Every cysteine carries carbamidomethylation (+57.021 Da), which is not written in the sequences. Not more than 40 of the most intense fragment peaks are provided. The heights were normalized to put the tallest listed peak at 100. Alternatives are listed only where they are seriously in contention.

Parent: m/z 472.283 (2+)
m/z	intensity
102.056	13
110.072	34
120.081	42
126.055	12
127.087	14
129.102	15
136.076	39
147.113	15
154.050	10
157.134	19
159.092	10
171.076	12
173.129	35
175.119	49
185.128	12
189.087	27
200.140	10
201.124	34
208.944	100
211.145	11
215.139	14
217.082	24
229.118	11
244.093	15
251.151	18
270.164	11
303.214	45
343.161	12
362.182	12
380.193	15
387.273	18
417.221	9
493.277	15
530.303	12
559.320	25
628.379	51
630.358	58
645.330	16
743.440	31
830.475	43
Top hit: ISIAGDLVR [99%]
Modified residues: none; Calculated monoisotopic mass: 942.5498 Da; Cleavages seen: 6 of 8; Observed mass: 942.551 Da; Stretches of unproven order: G5-D6, L7-V8
Fragment ions:
y1 175.12
y3 387.27
y5 559.32
y6 630.36
y7 743.44
y8 830.48
b2 201.12
a2 173.13
internal AGD 244.09

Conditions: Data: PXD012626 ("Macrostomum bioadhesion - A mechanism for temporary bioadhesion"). Species of origin: Macrostomum lignano. The sample: strain: DV1; material: tail tissue; extract: deglycosylated. The protease used was trypsin. Tandem mass spectra were obtained on Q Exactive by means of HCD fragmentation.